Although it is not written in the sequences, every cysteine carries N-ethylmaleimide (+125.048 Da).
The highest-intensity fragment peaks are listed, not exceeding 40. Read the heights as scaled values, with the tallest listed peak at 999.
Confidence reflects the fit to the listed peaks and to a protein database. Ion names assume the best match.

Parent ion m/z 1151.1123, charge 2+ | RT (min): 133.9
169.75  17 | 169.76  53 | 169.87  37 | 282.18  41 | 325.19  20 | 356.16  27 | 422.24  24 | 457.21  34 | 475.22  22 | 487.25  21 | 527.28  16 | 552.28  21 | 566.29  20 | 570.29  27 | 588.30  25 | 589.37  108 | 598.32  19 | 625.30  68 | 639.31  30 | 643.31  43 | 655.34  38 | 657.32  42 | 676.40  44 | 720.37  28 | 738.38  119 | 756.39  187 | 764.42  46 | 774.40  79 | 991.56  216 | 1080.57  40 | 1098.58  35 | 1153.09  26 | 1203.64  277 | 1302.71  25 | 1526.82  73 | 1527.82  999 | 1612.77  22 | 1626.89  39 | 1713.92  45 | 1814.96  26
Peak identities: {"y(2) +PR[+10.0083]": 282.18, "y(5) +PPL": 589.37, "y(6) +S": 676.40, "y(9) +PFA": 991.56, "y(11) +PD": 1203.64, "y(12) +V": 1302.71, "y(14) +PQ": 1527.82, "y(14)++": 764.42, "y(15) +V": 1626.89, "y(16) +S": 1713.92, "y(17) +T": 1814.96, "b(6)": 487.25, "b(7) +T": 588.30, "b(9) +SV": 774.40, "b(12) +PQV": 1098.58, "b(7)-H2O": 570.29, "b(8)-H2O": 657.32, "b(9)-H2O": 756.39, "b(12)-H2O": 1080.57, "VPQ internal": 325.19, "PQVP internal": 422.24}
Assignment: LSASGATSVPQVPDPFASPPLPR[+10.0083]
How sure: strong, 90%
Other possibilities: none
Modifications: a heavy SILAC label on R23
Molecular formula: C97[13C]6H163N23[15N]4O32
Calculated mass: 2300.2040 Da
Precursor error: +2.6 ppm
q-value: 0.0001
Source protein: Sorting nexin (SH3PX1, Q9NCC3)
Organism: Drosophila melanogaster
Precursor neutral mass: 2300.210 Da
Order not shown by the fragments: L1-A6, P10-Q11, P13-D14, P15-A17, P19-L21, P22-R23

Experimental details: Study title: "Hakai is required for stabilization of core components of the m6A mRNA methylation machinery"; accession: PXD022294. The sample analysed here came from Drosophila melanogaster. The sample: strain: S2R+; material: cells; silac mix: Hakai knockdown (heavy) vs lacZ control knockdown (light), forward. Proteins were proteolysed with trypsin. Measured on Q Exactive Plus (HCD).